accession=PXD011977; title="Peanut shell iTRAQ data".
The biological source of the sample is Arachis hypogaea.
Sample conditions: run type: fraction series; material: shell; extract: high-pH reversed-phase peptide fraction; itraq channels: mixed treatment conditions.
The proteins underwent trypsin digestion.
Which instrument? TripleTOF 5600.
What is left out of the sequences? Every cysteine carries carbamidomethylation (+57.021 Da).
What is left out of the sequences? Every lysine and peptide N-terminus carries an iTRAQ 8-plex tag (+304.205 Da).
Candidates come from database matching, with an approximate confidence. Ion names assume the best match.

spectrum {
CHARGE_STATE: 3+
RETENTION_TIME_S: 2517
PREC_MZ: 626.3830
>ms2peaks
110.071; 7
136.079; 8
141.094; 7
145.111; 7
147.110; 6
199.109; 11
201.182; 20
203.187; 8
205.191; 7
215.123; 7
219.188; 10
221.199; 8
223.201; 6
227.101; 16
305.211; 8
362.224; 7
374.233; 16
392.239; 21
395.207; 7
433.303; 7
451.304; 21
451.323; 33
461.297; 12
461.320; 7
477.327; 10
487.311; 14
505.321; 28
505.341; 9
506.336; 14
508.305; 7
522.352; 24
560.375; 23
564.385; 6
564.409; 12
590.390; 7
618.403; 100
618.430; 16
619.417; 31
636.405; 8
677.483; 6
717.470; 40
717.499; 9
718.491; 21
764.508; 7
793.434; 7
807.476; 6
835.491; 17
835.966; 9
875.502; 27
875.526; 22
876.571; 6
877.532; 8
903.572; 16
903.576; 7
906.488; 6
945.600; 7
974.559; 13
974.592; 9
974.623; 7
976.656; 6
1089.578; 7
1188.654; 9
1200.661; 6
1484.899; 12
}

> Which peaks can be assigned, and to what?
y1 at 451.323 | y2 at 564.409 | y3 at 677.483 | y5 at 903.576 | b2 at 461.297 | b3 at 560.375 | b6 at 875.502 | b7 at 974.592 | b9 at 1200.661 | a2 at 433.303 | cleaved tag at 305.211

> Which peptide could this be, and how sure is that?
  GVVLSDVPEILK [very high]

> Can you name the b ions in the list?
b2, b3, b6, b7 and b9.

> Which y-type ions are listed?
y1, y2, y3 and y5.